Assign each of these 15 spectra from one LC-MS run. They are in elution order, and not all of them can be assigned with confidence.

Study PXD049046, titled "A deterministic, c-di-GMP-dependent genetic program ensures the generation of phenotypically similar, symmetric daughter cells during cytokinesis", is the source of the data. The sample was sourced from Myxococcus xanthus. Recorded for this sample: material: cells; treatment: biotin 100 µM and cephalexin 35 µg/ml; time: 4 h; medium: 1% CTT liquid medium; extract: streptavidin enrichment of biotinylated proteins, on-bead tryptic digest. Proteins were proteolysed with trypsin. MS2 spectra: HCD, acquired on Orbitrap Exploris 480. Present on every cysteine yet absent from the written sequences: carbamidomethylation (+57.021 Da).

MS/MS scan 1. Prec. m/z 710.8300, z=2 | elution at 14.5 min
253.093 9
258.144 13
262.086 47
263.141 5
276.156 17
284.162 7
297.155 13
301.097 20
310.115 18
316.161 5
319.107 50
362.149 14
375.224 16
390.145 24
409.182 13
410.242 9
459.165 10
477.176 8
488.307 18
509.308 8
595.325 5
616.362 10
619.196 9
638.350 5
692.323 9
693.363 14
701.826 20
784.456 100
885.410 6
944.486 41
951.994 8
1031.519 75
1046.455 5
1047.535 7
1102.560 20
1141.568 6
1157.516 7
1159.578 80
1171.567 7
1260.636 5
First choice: CTGASCPAQLVEK
Est. probability: 0.99
Alternative assignments: none close
Elemental formula: C57H97N17O21S2
Share of listed intensity explained: 83%
Cleavages seen: 10 of 12
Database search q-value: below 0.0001
From protein: DNA ligase (ligA, Q1D0P7)
Labelled peaks:
m/z 784.456: y7
m/z 1159.578: y11
m/z 1031.519: y9
m/z 319.107: b3
m/z 262.086: b2
m/z 944.486: y8
m/z 390.145: b4
m/z 301.097: b3-H2O
m/z 701.826: p-H2O++
m/z 1102.560: y10
m/z 488.307: y4
m/z 276.156: y2
m/z 375.224: y3
m/z 362.149: a4
m/z 258.144: y2-H2O
m/z 297.155: internal PAQ
m/z 459.165: b5-H2O
m/z 616.362: y5
m/z 410.242: internal PAQL
m/z 619.196: b6-H2O
m/z 509.308: internal PAQLV
m/z 477.176: b5
m/z 1141.568: y11-H2O
m/z 1260.636: y12
m/z 638.350: internal PAQLVE

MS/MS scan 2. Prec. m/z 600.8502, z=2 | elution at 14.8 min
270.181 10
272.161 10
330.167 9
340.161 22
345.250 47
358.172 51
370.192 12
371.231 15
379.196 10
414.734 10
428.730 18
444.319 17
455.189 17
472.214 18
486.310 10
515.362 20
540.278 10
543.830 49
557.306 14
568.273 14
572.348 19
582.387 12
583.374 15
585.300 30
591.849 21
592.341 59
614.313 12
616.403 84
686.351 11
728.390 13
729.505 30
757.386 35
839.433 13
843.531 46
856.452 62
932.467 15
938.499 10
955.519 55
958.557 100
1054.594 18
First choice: GGKDNITAVVVK
Est. probability: 0.99
Alternative assignments: none close
Elemental formula: C52H93N15O17
Share of listed intensity explained: 83%
Cleavages seen: 10 of 11
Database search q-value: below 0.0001
Labelled peaks:
m/z 958.557: y9
m/z 616.403: y6
m/z 856.452: b9
m/z 592.341: p-NH3++
m/z 955.519: b10
m/z 358.172: b4
m/z 543.830: y10++
m/z 345.250: y3
m/z 843.531: y8
m/z 757.386: b8
m/z 585.300: b6
m/z 340.161: b4-H2O
m/z 591.849: p-H2O++
m/z 428.730: b9++
m/z 472.214: b5
m/z 1054.594: b11
m/z 455.189: b5-NH3
m/z 444.319: y4
m/z 371.231: internal TAVV
m/z 568.273: b6-NH3
m/z 557.306: a6
m/z 839.433: b9-NH3
m/z 370.192: b8-H2O++
m/z 686.351: b7
m/z 272.161: internal TAV
m/z 938.499: b10-NH3
m/z 379.196: b8++
m/z 270.181: internal AVV

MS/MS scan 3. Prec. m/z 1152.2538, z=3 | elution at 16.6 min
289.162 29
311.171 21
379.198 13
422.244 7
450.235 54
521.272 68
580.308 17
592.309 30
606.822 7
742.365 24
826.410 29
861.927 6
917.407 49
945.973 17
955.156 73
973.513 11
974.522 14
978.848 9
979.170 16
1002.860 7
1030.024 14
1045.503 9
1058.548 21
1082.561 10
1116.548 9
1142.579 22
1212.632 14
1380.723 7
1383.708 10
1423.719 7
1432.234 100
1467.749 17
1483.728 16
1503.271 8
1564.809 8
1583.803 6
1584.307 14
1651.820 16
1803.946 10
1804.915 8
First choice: (pyro)-QVAPAAAPPEQKPQPAPAAPAPQAAAKPASSGGGDNR
Est. probability: 0.90
Alternative assignments: none close
Elemental formula: C149H236N46O49
Share of listed intensity explained: 79%
Cleavages seen: 16 of 36
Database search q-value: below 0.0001
From protein: Acetyltransferase component of pyruvate dehydrogenase complex (pdhC, Q1D8Y6)
Labelled peaks:
m/z 1432.234: y30++
m/z 521.272: b6
m/z 450.235: b5
m/z 917.407: y10
m/z 592.309: b7
m/z 289.162: y2
m/z 826.410: y18++
m/z 742.365: y16++
m/z 1142.579: y25++
m/z 1058.548: y34+++
m/z 311.171: internal APAA
m/z 580.308: internal PPEQK
m/z 945.973: y21++
m/z 1467.749: y31++
m/z 1483.728: y16
m/z 1651.820: y18
m/z 1030.024: y23++
m/z 1584.307: b35++ isotope
m/z 379.198: b4
m/z 1803.946: b19
m/z 1383.708: y29++
m/z 1045.503: y11
m/z 1116.548: y12
m/z 1564.809: b16
m/z 1503.271: y32++
m/z 1423.719: y30-NH3++
m/z 422.244: a5
m/z 1583.803: b35++
m/z 861.927: y19++

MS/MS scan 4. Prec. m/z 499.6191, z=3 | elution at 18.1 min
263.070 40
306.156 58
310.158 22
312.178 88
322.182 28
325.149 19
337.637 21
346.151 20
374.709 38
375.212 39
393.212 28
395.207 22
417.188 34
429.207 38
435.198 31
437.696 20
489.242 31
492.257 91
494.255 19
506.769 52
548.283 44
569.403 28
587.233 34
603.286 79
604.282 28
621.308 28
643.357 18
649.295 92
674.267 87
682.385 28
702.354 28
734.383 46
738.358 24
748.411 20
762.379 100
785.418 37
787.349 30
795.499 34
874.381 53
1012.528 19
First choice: KLIITPEVNGEQR
Est. probability: 0.90
Alternative assignments: none close
Elemental formula: C65H113N19O21
Share of listed intensity explained: 13%
Cleavages seen: 4 of 12
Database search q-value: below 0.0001
From protein: DNA-directed RNA polymerase subunit beta' (rpoC, Q1D7U2)
Labelled peaks:
m/z 603.286: y5
m/z 795.499: b7
m/z 489.242: y4
m/z 702.354: y6
m/z 569.403: b5
Probable second peptide in the scan: DM(ox)MNLSLSCDHR (3+, m/z 498.88): b2 263.070, y2 312.178, y4 587.233, y5 674.267, y6 787.349, y7 874.381

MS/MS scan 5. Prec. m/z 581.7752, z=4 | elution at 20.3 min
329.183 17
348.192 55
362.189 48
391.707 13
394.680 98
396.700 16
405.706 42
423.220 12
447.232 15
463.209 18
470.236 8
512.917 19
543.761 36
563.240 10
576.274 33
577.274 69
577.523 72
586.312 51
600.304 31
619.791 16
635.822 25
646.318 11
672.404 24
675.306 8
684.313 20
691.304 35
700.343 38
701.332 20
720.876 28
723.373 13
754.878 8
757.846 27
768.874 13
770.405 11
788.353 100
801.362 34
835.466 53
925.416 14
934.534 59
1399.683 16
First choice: RICVGHSFELAEHPDESANR
Est. probability: 0.99
Alternative assignments: none close
Elemental formula: C97H150N32O33S
Share of listed intensity explained: 74%
Cleavages seen: 12 of 19
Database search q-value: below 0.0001
From protein: Rhs element Vgr family protein (MXAN_4800, Q1D312)
Labelled peaks:
m/z 788.353: y7
m/z 394.680: y7++
m/z 577.523: p-NH3++++
m/z 577.274: p-H2O++++
m/z 586.312: b5
m/z 362.189: b6++
m/z 405.706: b7++
m/z 700.343: b12++
m/z 543.761: b9++
m/z 691.304: y6
m/z 801.362: y14++
m/z 576.274: y5
m/z 600.304: b10++
m/z 757.846: y13++
m/z 635.822: b11++
m/z 684.313: y12++
m/z 512.917: b13+++
m/z 463.209: y8++
m/z 619.791: y11++
m/z 396.700: b7-H2O++
m/z 1399.683: b12
m/z 447.232: y4
m/z 925.416: y8
m/z 768.874: b13++
m/z 723.373: b6
m/z 675.306: y12-H2O++
m/z 470.236: b8-H2O++
Probable second peptide in the scan: TQVYGEVVLR (2+, m/z 582.32): b3 329.183, y6 672.404, y7 835.466, y8 934.534

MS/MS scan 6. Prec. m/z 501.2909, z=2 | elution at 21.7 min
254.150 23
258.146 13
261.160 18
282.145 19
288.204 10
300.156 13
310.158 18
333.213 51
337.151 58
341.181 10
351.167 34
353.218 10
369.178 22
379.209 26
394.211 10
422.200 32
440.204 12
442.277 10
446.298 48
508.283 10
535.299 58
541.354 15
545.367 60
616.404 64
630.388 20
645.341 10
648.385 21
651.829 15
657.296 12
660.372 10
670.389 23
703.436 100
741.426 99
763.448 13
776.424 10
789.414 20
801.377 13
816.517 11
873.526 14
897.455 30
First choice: FIAEVIRPG
Est. probability: 0.99
Alternative assignments: none close
Elemental formula: C47H76N12O12
Share of listed intensity explained: 14%
Cleavages seen: 3 of 8
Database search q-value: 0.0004
Labelled peaks:
m/z 741.426: y7
m/z 670.389: y6
m/z 261.160: b2
m/z 442.277: y4

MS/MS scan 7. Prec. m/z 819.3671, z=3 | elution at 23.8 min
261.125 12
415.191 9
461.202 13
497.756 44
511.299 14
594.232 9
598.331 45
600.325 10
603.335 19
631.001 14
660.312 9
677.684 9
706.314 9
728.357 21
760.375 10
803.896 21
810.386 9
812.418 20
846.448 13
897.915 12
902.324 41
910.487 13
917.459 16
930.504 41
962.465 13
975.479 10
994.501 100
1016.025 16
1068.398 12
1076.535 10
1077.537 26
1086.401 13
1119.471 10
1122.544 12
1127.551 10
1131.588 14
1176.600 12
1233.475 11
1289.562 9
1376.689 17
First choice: YGHNEGDEPSFTQPAM(ox)YDIIR
Est. probability: 0.90
Alternative assignments: none close
Elemental formula: C107H154N28O37S
Share of listed intensity explained: 39%
Cleavages seen: 5 of 20
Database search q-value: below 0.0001
Labelled peaks:
m/z 994.501: y8
m/z 497.756: y8++
m/z 930.504: y8-CH4SO
m/z 902.324: b8
m/z 1086.401: b10
m/z 461.202: internal EPSF
m/z 1068.398: b10-H2O
m/z 1122.544: y9
m/z 1233.475: b11

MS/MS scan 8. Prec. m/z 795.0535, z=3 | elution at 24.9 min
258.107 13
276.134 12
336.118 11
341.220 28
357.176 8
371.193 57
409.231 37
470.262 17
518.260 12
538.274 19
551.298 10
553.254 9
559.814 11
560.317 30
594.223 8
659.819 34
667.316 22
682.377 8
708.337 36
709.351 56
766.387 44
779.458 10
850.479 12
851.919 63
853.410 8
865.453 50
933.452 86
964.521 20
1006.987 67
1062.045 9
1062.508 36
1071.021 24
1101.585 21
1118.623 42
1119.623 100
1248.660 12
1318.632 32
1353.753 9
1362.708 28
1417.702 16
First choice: LEQFYDGIVGCHVVVEEPHR
Est. probability: 0.99
Alternative assignments: none close
Elemental formula: C106H159N29O32S
Share of listed intensity explained: 66%
Cleavages seen: 13 of 19
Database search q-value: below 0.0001
Labelled peaks:
m/z 933.452: y16++
m/z 1006.987: y17++
m/z 851.919: y15++
m/z 371.193: b3
m/z 709.351: y12++
m/z 865.453: y7
m/z 766.387: y6
m/z 409.231: y3
m/z 1062.508: y18-NH3++
m/z 659.819: y11++
m/z 1318.632: y11
m/z 1071.021: y18++
m/z 667.316: y5
m/z 1101.585: y9
m/z 964.521: y8
m/z 538.274: y4
m/z 1417.702: y12
m/z 258.107: internal EQ
m/z 276.134: internal QF
m/z 518.260: b4
m/z 336.118: internal YDG
m/z 551.298: y9++

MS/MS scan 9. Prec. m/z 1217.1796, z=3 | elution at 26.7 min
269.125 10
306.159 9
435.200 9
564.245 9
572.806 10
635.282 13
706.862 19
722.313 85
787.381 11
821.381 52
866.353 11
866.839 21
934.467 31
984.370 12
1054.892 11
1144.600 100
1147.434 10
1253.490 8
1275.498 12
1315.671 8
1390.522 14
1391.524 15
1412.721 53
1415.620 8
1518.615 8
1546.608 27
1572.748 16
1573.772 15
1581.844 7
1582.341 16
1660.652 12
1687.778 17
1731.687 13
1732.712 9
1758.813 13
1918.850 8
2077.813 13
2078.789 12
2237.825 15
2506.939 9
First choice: YCARCGSEYQDGVNACADCPGNPLLVSAEEMR
Est. probability: 0.99
Alternative assignments: none close
Elemental formula: C147H229N45O54S5
Share of listed intensity explained: 82%
Cleavages seen: 20 of 31
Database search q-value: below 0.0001
From protein: DUF2007 domain-containing protein (BHS09_26005, A0AAE6G3S0)
Labelled peaks:
m/z 1144.600: y10
m/z 722.313: y6
m/z 1412.721: y13
m/z 821.381: y7
m/z 934.467: y8
m/z 1546.608: b13
m/z 706.862: y13++
m/z 1687.778: y15
m/z 1572.748: y14
m/z 1391.524: b11 isotope
m/z 2237.825: b19
m/z 1390.522: b11
m/z 1731.687: b15
m/z 1758.813: y16
m/z 635.282: y5
m/z 1275.498: b10
m/z 984.370: b8
m/z 1660.652: b14
m/z 866.353: b15++
m/z 269.125: internal PGN
m/z 1147.434: b9
m/z 572.806: y10++
m/z 564.245: y4
m/z 306.159: y2
m/z 435.200: y3
m/z 1918.850: y17
m/z 1518.615: a13
m/z 1315.671: y12

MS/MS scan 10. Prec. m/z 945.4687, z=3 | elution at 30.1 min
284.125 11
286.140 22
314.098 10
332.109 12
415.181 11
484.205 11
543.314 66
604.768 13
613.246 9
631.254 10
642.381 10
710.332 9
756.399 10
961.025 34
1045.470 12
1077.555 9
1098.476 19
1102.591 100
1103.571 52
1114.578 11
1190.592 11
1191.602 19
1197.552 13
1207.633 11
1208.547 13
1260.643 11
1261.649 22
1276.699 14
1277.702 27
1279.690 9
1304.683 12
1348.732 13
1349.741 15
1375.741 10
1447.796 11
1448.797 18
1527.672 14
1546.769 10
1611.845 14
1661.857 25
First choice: AVDESEPGEPLVYLQGHEEIVPGLEK
Est. probability: 0.90
Alternative assignments: none close
Elemental formula: C126H196N30O44
Share of listed intensity explained: 49%
Cleavages seen: 9 of 25
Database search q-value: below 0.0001
Labelled peaks:
m/z 1102.591: y20++
m/z 543.314: y5
m/z 961.025: y17++
m/z 286.140: b3
m/z 1448.797: y13
m/z 1611.845: y14
m/z 332.109: internal DES
m/z 1190.592: y11-NH3
m/z 1207.633: y11
m/z 284.125: internal EPG
m/z 415.181: b4
m/z 484.205: b5-H2O
m/z 642.381: y6
m/z 631.254: b6
m/z 314.098: internal DES-H2O
m/z 613.246: b6-H2O
Probable second peptide in the scan: LYGHSSASGANYVSNEVDCLTDFEAK (3+, m/z 945.42): y6 710.332, b11 1045.470, y9 1098.476, y10 1197.552, y13 1527.672

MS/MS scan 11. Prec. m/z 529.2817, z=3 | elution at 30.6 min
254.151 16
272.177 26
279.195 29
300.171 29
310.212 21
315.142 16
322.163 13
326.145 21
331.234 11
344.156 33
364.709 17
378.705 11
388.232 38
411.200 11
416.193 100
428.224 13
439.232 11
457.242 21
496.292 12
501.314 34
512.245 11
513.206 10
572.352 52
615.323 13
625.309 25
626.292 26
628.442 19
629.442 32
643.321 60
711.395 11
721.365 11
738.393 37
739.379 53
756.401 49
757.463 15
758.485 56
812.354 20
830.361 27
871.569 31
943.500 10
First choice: EFHSIDTLAALVNR
Est. probability: 0.90
Alternative assignments: none close
Elemental formula: C70H112N20O22
Share of listed intensity explained: 16%
Cleavages seen: 4 of 13
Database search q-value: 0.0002
From protein: Acyl carrier protein (MXAN_6392, Q1CYK7)
Labelled peaks:
m/z 572.352: y5
m/z 388.232: y3
m/z 501.314: y4
m/z 830.361: b7
m/z 812.354: b7-H2O

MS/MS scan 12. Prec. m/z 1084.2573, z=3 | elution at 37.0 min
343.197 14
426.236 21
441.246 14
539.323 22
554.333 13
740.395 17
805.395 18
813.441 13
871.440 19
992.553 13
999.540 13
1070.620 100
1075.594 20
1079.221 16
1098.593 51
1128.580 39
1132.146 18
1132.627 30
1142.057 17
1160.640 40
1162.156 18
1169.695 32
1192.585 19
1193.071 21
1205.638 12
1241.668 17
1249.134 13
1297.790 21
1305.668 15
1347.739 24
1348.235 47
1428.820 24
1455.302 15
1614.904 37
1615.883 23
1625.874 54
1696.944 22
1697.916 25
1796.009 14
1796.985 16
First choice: TLQTICTLGPGTLVVAPTSVLPNWEAEVKR
Est. probability: 0.60
Alternative assignments: something else [0.40]
Labelled peaks:
m/z 1625.874: b16
m/z 1348.235: y25++ isotope
m/z 1160.640: y22++
m/z 1128.580: y9
m/z 1347.739: y25++
m/z 539.323: b5-H2O
m/z 426.236: b4-H2O
m/z 1132.146: y21++
m/z 1241.668: y10
m/z 343.197: b3
m/z 813.441: y14++
Probable second peptide in the scan: AIQQLGEMKVPEAVSVLLSR (2+, m/z 1084.61): b4 441.246, b5 554.333, b7 740.395, b8 871.440, y10 1070.620, y11 1169.695, y12 1297.790, y13 1428.820, y15 1614.904

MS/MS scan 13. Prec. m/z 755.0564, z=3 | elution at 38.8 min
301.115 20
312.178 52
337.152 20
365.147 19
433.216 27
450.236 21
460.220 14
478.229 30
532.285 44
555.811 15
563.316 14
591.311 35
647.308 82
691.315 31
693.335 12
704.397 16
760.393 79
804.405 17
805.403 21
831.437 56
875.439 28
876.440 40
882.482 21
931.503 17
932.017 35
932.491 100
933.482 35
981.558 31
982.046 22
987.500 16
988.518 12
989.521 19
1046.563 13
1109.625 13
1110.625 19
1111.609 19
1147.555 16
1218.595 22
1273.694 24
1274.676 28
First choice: SGGYLIIDQAEALTAIDVNSGR
Est. probability: 0.99
Alternative assignments: none close
Elemental formula: C97H159N27O35
Share of listed intensity explained: 52%
Cleavages seen: 12 of 21
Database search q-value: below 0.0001
Labelled peaks:
m/z 932.491: y9
m/z 647.308: y6
m/z 760.393: y7
m/z 831.437: y8
m/z 532.285: y5
m/z 591.311: b6
m/z 478.229: b5
m/z 433.216: y4
m/z 1218.595: b12
m/z 450.236: a5
m/z 337.152: a4
m/z 365.147: b4
m/z 1147.555: b11
m/z 704.397: b7
m/z 460.220: b5-H2O
m/z 563.316: a6
Probable second peptide in the scan: DGQVVIRPIMYIALTYDHR (3+, m/z 754.07): b3 301.115, y2 312.178, y5 691.315, y7 875.439, y8 988.518

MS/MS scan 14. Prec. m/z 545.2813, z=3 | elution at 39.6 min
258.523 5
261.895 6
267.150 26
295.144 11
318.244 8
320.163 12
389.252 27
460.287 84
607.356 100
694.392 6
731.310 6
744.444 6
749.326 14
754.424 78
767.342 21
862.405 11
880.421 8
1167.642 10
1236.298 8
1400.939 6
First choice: TAFFGGEGLFFATLR
Est. probability: 0.90
Alternative assignments: none close
Elemental formula: C79H112N18O20
Share of listed intensity explained: 87%
Cleavages seen: 6 of 14
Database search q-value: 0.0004
Labelled peaks:
m/z 607.356: y5
m/z 460.287: y4
m/z 754.424: y6
m/z 389.252: y3
m/z 267.150: internal FF-CO
m/z 767.342: b8
m/z 749.326: b8-H2O
m/z 320.163: b3
m/z 862.405: b9-H2O
m/z 295.144: internal FF
m/z 880.421: b9

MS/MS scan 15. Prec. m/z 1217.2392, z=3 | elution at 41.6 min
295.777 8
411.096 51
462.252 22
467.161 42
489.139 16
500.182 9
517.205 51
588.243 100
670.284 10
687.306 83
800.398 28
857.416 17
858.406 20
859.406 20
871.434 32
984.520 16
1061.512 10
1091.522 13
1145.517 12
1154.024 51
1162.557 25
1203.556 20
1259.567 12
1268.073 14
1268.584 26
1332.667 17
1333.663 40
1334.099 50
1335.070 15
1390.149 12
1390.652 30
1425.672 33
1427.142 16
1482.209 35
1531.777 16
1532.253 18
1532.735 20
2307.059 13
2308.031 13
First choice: (pyro)-QYNQAVIALMEVPESETHMYGIAAGTDLGDGVMR
Est. probability: 0.90
Alternative assignments: none close
Elemental formula: C157H245N41O53S3
Share of listed intensity explained: 64%
Cleavages seen: 13 of 33
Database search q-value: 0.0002
Labelled peaks:
m/z 588.243: b5
m/z 687.306: b6
m/z 1154.024: y22++
m/z 517.205: b4
m/z 1482.209: y28++
m/z 1425.672: y27++
m/z 871.434: b8
m/z 1390.652: y26++ isotope
m/z 800.398: b7
m/z 1268.584: y24++ isotope
m/z 1162.557: y12
m/z 462.252: y4
m/z 1203.556: y23++
m/z 1332.667: y14
m/z 984.520: b9
m/z 1268.073: y24++
m/z 2307.059: y22
m/z 1091.522: y11
m/z 1145.517: y12-NH3
m/z 1259.567: y24-NH3++
m/z 1390.149: y26++
m/z 670.284: b6-NH3
m/z 500.182: b4-NH3